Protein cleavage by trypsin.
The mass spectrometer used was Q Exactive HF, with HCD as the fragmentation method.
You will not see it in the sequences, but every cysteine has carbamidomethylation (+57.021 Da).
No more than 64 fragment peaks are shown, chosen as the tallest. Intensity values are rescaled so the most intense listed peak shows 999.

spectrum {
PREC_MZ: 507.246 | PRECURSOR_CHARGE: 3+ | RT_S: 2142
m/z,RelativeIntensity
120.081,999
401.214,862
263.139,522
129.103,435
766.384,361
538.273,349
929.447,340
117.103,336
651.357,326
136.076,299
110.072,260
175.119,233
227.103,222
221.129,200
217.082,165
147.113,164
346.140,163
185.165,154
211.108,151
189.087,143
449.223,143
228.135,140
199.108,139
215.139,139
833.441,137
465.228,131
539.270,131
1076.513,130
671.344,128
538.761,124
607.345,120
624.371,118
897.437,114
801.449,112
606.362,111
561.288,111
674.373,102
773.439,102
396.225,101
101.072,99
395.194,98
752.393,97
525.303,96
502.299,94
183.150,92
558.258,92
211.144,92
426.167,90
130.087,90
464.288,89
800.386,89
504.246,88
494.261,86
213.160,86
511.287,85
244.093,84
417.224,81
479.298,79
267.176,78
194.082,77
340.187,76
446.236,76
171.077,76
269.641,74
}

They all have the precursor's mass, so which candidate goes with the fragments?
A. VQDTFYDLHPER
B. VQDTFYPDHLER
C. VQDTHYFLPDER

A, i.e. VQDTFYDLHPER.

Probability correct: 0.99
Fragment assignments:
175.119 y1
401.214 y3
538.273 y4
269.641 y4^2+
651.357 y5
766.384 y6
929.447 y7
465.228 y7^2+
1076.513 y8
538.761 y8^2+
228.135 b2
211.108 b2-NH3
189.087 int(DT-CO)
199.108 int(PE-CO)
217.082 int(DT)
227.103 int(PE)
244.093 int(QD)
426.167 int(FYD)
101.072 immonium Q
110.072 immonium H
120.081 immonium F
136.076 immonium Y